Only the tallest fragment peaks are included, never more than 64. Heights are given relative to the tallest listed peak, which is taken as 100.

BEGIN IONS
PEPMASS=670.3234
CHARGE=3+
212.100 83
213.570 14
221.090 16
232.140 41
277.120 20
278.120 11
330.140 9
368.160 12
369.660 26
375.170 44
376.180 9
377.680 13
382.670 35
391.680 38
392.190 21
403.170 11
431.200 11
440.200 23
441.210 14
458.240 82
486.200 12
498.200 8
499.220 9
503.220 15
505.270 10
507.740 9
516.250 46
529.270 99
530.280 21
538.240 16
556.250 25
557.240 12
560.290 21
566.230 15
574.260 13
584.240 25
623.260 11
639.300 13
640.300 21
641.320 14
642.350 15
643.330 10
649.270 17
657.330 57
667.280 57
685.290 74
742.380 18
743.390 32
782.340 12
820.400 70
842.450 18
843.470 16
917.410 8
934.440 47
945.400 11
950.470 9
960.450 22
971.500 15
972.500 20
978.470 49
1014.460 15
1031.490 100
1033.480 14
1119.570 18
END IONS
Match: EGPHYTPPVPNYQAPEGR - secure
Mods: none
Formula: C90H129N25O28
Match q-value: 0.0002
Neutral mass: 2007.948 Da
Stretches of unproven order: E1-Y5, P15-E16, G17-R18
Fragment ions:
y9: 1031.490
y5: 529.270
y4: 458.240
b6: 685.290
y7: 820.400
y6: 657.330
b6-18: 667.280
b9: 978.470
y8: 934.440
y9(2+): 516.250
y2: 232.140
b7(2+): 391.680
b7-18(2+): 382.670
a5: 556.250
b5: 584.240
b8(2+): 440.200
b9-18: 960.450
y6-17: 640.300
b5-18: 566.230
y9-17: 1014.460
y4-17: 441.210
internal-PNYQA: 574.260
b7: 782.340
b4-18: 403.170
b8-18(2+): 431.200
a9: 950.470
y9-17(2+): 507.740
y8-17: 917.410

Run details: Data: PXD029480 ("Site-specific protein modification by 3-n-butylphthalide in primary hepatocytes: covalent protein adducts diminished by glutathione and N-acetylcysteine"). The sample under study is from Rattus norvegicus. enzyme=trypsin. Acquisition was done on Q Exactive HF-X.